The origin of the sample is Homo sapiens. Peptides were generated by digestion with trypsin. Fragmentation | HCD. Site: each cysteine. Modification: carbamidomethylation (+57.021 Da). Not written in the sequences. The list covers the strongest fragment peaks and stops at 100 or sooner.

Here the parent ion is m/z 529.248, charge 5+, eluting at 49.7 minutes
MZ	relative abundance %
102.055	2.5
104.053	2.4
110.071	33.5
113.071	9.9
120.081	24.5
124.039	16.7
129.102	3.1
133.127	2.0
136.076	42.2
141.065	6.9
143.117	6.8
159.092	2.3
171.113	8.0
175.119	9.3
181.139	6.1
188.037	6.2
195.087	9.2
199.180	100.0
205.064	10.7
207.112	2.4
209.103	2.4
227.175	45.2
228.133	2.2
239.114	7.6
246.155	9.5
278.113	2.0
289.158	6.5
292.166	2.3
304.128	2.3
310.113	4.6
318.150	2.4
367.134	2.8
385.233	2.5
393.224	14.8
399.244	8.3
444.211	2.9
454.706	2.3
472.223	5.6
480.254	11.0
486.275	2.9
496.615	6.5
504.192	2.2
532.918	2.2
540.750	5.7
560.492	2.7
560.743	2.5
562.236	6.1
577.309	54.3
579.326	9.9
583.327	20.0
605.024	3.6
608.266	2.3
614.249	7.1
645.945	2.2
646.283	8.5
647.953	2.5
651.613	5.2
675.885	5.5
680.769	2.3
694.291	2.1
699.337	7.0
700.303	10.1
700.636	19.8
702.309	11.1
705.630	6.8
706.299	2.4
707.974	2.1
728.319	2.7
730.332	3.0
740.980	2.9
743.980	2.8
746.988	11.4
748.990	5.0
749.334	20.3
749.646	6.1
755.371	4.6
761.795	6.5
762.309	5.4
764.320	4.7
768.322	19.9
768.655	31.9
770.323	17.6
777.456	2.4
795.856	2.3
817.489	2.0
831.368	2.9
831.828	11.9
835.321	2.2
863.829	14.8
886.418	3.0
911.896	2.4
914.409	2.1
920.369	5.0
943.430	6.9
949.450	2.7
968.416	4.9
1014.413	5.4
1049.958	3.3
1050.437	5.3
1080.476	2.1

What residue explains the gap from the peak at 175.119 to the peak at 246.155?
The spacing comes out at 71.036. That corresponds to alanine (A), residue mass 71.037.

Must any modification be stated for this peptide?
Yep: oxidation on M5.

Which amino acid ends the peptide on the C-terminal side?
Arginine [R].

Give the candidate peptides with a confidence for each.
ILIGM[Oxidation]YNCAHEMLHGHGDPSFAR, 0.95

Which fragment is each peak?
- 175.119: y1
- 246.155: y2
- 393.224: y3
- 480.254: y4
- 577.309: y5
- 289.158: y5^2
- 886.418: y8
- 943.430: y9
- 472.223: y9^2
- 540.750: y10^2
- 795.856: y14^2
- 831.368: y15^2
- 968.416: y17^2
- 645.945: y17^3
- 1049.958: y18^2
- 700.303: y18^3
- 768.322: y20^3
- 227.175: b2
- 199.180: a2
- 143.117: int IG-28
- 171.113: int IG
- 195.087: int HG
- 205.064: int GM[Oxidation]
- 209.103: int AH
- 278.113: int YN
- 310.113: int HGD
- 318.150: int IGM[Oxidation]
- 367.134: int GHGD
- 102.055: immonium E
- 104.053: immonium M
- 110.071: immonium H
- 120.081: immonium F
- 136.076: immonium Y
- 700.636: y18^3 13C
- 768.655: y20^3 13C